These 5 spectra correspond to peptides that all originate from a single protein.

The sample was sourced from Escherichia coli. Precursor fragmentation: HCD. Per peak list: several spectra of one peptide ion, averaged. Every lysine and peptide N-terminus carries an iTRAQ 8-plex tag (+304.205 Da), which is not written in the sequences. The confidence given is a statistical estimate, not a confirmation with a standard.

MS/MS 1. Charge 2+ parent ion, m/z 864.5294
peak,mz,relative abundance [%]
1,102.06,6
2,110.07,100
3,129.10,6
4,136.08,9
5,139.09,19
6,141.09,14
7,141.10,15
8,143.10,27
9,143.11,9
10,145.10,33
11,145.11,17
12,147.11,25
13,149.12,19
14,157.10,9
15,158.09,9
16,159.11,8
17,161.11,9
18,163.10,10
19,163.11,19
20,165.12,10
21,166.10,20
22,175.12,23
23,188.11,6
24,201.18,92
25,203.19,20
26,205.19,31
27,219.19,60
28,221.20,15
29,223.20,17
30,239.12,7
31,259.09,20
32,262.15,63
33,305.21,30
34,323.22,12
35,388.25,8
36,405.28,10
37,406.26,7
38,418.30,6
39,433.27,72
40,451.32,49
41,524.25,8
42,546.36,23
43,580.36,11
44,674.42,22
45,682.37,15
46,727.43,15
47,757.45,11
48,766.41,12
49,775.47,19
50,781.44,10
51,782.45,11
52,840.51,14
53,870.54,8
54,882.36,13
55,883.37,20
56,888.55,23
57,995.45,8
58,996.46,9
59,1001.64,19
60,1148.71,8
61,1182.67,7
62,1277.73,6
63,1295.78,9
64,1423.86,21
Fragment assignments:
451.32: y1 +K
580.36: y2 +E
727.43: y3 +F
840.51: y4 +L
1295.78: y8
433.27: b1 +Q
546.36: b2 +L
674.42: b3 +Q
775.47: b4 +T
888.55: b5 +I
1001.64: b6 +L
1148.71: b7 +F
1277.73: b8 +E
757.45: b4-H2O
870.54: b5-H2O
405.28: a1
102.06: imm(E)
305.21: cleaved tag
Matches:
1. QLQTILFEK (0.99)

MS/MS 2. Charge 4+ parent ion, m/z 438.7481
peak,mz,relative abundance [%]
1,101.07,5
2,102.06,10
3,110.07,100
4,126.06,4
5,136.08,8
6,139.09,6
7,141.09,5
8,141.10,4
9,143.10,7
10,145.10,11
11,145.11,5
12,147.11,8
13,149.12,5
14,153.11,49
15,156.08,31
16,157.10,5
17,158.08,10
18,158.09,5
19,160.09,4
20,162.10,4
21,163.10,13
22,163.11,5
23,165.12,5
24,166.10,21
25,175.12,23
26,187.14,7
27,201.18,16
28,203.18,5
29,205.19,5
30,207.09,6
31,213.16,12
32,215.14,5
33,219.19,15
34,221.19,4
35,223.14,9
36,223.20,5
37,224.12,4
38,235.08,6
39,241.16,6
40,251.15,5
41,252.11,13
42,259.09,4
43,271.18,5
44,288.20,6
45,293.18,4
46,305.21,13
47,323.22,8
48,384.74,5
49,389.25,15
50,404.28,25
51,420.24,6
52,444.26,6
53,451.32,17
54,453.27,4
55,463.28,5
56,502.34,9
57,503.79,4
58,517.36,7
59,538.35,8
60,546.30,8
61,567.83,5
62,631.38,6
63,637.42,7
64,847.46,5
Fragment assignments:
175.12: y1 +R
288.20: y2 +L
389.25: y3 +T
502.34: y4 +L
631.38: y5 +E
847.46: y7 +SE
404.28: b1 +V
517.36: b2 +L
384.74: b4++ +HN
453.27: b5++ +H
158.09: y1-NH3
271.18: y2-NH3
444.26: b5-H2O++
102.06: imm(E)
110.07: imm(H)
305.21: cleaved tag
Matches:
1. VLHNHSEELTLR (0.99)

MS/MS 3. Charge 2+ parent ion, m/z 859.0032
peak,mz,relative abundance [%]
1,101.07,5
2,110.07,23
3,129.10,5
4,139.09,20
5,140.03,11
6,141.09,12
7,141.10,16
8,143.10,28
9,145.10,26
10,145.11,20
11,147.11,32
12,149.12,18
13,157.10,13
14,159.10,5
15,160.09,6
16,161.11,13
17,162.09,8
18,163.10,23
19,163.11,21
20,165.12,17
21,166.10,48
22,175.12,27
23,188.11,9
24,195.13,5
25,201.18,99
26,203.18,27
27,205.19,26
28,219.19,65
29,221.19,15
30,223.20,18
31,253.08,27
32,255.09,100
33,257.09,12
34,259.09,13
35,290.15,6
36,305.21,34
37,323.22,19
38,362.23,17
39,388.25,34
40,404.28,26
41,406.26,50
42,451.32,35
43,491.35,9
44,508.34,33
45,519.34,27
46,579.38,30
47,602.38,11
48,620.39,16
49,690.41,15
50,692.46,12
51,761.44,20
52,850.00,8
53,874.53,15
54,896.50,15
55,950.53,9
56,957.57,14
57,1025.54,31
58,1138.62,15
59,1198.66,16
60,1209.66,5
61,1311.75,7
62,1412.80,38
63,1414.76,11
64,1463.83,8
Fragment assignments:
451.32: y1 +K
508.34: y2 +G
579.38: y3 +A
692.46: y4 +I
950.53: y6 +EE
1198.66: y8 +TF
1311.75: y9 +I
406.26: b1 +T
519.34: b2 +I
620.39: b3 +T
896.50: b5 +FE
1025.54: b6 +E
1138.62: b7 +I
1209.66: b8 +A
602.38: b3-H2O
491.35: a2
850.00: precursor-H2O++
305.21: cleaved tag
Matches:
1. TITFEEIAGK (0.99)

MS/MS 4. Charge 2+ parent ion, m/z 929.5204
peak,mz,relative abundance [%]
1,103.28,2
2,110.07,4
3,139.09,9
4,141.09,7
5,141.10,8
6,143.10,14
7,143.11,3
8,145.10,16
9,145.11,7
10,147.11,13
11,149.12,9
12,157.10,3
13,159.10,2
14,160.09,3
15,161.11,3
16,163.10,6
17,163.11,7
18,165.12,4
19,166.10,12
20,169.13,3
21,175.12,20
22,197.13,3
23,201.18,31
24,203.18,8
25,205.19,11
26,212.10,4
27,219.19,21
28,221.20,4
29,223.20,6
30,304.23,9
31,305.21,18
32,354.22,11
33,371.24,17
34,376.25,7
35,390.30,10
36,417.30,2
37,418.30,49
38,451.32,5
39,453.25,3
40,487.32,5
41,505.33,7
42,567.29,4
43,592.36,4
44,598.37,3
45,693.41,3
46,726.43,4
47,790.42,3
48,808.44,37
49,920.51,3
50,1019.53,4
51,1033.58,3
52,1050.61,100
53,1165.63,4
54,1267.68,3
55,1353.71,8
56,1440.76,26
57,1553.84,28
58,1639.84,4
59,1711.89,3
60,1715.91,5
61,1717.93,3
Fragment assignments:
175.12: y1 +R
371.24: y3 +PV
598.37: y5 +NI
726.43: y6 +Q
1050.61: y9 +PNL
1165.63: y10 +D
1353.71: y12 +ST
1440.76: y13 +S
418.30: b1 +L
505.33: b2 +S
592.36: b3 +S
693.41: b4 +T
808.44: b5 +D
1019.53: b7 +PN
354.22: y3-NH3
1033.58: y9-NH3
487.32: b2-H2O
790.42: b5-H2O
390.30: a1
920.51: precursor-H2O++
169.13: internal PV-CO
197.13: internal PV
212.10: internal PN
453.25: internal PNLQ
567.29: internal PNLQN
305.21: cleaved tag
Matches:
1. LSSTDPNLQNIPVR (0.99)

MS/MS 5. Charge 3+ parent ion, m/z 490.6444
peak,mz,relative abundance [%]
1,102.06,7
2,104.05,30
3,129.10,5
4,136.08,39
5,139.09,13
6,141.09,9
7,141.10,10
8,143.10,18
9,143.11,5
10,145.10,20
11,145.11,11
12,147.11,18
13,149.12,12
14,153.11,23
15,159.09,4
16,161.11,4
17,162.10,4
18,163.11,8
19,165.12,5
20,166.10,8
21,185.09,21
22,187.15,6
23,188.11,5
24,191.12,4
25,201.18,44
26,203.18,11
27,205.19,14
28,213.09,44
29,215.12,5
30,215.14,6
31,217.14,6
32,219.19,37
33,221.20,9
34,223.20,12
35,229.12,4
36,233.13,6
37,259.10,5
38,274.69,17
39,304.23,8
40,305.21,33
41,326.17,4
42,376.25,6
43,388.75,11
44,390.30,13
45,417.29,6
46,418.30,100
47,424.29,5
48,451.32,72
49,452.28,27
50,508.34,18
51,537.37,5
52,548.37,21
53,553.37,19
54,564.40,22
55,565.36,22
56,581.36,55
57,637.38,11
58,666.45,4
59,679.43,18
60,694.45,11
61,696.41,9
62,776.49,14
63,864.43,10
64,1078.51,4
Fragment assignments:
451.32: y1 +K
564.40: y2 +I
679.43: y3 +D
776.49: y4 +P
388.75: y4++
418.30: b1 +L
581.36: b2 +Y
694.45: b3 +L
390.30: a1
553.37: a2
666.45: a3
326.17: internal LPD
136.08: imm(Y)
305.21: cleaved tag
Matches:
1. LYLPDIK (0.99)

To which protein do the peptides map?
DNA polymerase I (polA, P00582).

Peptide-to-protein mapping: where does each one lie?
TITFEEIAGK (470-479), VLHNHSEELTLR (551-562), QLQTILFEK (585-593), LSSTDPNLQNIPVR (669-682), LYLPDIK (823-829).

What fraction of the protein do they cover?
52 of its 928 residues (6%).